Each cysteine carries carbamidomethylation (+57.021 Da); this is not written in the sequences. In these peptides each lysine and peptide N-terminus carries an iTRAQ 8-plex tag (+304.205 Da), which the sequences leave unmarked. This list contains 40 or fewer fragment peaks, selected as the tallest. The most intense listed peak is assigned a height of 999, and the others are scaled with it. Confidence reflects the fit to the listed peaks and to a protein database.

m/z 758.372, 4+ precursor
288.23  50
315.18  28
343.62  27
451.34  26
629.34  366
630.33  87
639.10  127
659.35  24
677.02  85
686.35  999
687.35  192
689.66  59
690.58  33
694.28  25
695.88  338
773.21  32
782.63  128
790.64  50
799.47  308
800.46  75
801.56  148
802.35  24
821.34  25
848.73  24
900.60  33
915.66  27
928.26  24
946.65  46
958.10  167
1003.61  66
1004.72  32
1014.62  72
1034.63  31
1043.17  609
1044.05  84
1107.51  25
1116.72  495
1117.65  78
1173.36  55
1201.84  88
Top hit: YSHDFNFHINYGDLGFLGPEDLR
Posterior probability: 0.90
Other candidates: none
Chemical formula: C133[13C]7H196N35[15N]O40; Calculated monoisotopic mass: 3029.4615 Da
Peak labels: 288.23 is y2, 629.34 is y5, 315.18 is y5^2, 686.35 is y6, 343.62 is y6^2, 799.47 is y7, 946.65 is y8, 1003.61 is y9, 790.64 is b10^2, 900.60 is b12^2, 958.10 is b13^2, 639.10 is b13^3, 1014.62 is b14^2, 1043.17 is b15^2, 695.88 is b15^3, 1173.36 is b17^2, 782.63 is b17^3, 1201.84 is b18^2, 801.56 is b18^3, 1107.51 is b16-18^2, 677.02 is b8^2 or b14^3, 1116.72 is y10 or b16^2, 630.33 is y5 iso1, 687.35 is y6 iso1, 800.46 is y7 iso1, 1004.72 is y9 iso1

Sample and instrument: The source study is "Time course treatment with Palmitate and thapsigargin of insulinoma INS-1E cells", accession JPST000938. Derived from Rattus rattus. Sample conditions: material: INS-1E insulinoma cells; strain: INS-1E. The digest was prepared with trypsin. The instrument in this experiment was LTQ Orbitrap Velos; ions were fragmented by CID. Expect fragment mass errors of up to 0.5 m/z.